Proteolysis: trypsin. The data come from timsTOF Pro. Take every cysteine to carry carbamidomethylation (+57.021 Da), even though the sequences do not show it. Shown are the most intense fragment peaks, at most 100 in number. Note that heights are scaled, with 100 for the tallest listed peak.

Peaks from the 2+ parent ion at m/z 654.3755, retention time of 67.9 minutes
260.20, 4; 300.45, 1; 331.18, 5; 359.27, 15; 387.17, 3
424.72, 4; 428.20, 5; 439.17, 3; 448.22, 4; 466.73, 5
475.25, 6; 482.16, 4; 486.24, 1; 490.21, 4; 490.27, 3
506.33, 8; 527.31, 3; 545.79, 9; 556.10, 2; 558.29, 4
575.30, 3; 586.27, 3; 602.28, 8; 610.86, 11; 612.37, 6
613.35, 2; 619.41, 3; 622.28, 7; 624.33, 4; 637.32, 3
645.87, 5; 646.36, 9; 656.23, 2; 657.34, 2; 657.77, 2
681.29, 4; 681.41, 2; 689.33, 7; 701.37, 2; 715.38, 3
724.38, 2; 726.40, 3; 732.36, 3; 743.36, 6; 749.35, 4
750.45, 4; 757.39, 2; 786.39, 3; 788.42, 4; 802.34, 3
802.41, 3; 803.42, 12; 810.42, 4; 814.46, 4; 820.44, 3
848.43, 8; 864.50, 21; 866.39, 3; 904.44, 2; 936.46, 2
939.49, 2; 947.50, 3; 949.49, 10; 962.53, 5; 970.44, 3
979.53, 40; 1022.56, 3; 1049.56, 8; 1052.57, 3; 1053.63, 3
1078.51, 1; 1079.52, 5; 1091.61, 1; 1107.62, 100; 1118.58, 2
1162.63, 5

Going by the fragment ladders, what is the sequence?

The uncharged mass of the precursor at m/z 654.3755 (2+) is 1306.736 Da.

y fragments, read from the C-terminus, starting with one water and one proton (19.018):
y2 260.20: +241.18 = a gap that could be K + L/I
y3 359.27: +99.07 = V
y4 506.33: +147.06 = F
y5 619.41: +113.08 = L/I
y6 750.45: +131.04 = M
y7 864.50: +114.05 = N
y8 979.53: +115.03 = D
y9 1107.62: +128.09 = K
Gap between the last y ion and the whole peptide (MH+): 200.12 = a gap that could be L/I + S, or T + V

The b series is read from the N-terminus and starts from a proton (1.007):
b(n) 558.29: +557.28 = an open gap
b(n) 689.33: +131.04 = M
b(n) 802.41: +113.08 = L/I
b(n) 949.49: +147.08 = F
Subtracting water and the last b ion from MH+: 340.24 = an open gap

Reading, N- to C-terminus: [200.12 Da]KDNMLFV[241.18 Da] (unresolved stretches are given as masses). L stands for leucine or isoleucine, which have the same mass.

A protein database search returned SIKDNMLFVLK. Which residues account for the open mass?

SI accounts for the 200.12 gap (calc. 200.116).
LK accounts for the 241.18 gap (calc. 241.179).
Peptide mass: 1306.732 Da (calculated).

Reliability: very high, 99%
Interpreted peaks: y2 260.20 | y3 359.27 | y4 506.33 | y5 619.41 | y6 750.45 | y7 864.50 | y8 979.53 | y8^2 490.27 | y9 1107.62 | y10^2 610.86 | b5 558.29 | b6 689.33 | b7 802.41 | b8 949.49 | b8^2 475.25 | y9-17^2 545.79 | b8-17^2 466.73 | p-17^2 645.87